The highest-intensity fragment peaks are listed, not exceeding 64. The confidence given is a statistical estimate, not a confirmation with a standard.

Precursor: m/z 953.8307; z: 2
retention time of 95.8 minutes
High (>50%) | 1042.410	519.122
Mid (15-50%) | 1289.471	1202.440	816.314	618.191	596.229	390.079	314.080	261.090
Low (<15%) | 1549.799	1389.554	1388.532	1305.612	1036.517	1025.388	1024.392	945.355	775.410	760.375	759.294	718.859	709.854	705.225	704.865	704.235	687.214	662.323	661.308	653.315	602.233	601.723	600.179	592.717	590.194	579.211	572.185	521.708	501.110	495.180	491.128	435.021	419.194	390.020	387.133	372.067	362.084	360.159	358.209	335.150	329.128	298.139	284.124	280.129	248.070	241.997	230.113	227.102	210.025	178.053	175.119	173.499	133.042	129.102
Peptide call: C(pyrocam)DMEVSC(cam)PEGYTC(cam)C(cam)R (70%)
Measured neutral mass: 1905.647 Da
Annotation:
mz,ion
133.042,imm C(cam)
175.119,y1
227.102,int PE
248.070,int SC(cam)
261.090,int ME
284.124,int PEG
335.150,y2
360.159,int MEV
362.084,a3
372.067,b3-H2O
387.133,int C(cam)PE
390.079,b3
491.128,a4
495.180,y3
501.110,b4-H2O
519.122,b4
521.708,y8++
590.194,a5
592.717,y9-H2O++
596.229,y4
600.179,b5-H2O
601.723,y9++
618.191,b5
687.214,b6-H2O
705.225,b6
759.294,y5
816.314,y6
945.355,y7
1024.392,y8-H2O
1025.388,y8-NH3
1042.410,y8
1202.440,y9
1289.471,y10
1388.532,y11

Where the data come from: Species sampled: Mus musculus. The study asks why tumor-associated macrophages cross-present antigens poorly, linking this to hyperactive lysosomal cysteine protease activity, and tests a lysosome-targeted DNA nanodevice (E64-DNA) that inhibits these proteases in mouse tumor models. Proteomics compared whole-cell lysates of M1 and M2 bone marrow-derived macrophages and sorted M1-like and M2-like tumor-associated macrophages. The digestion used trypsin. MS2 spectra: HCD, acquired on Orbitrap Fusion Lumos.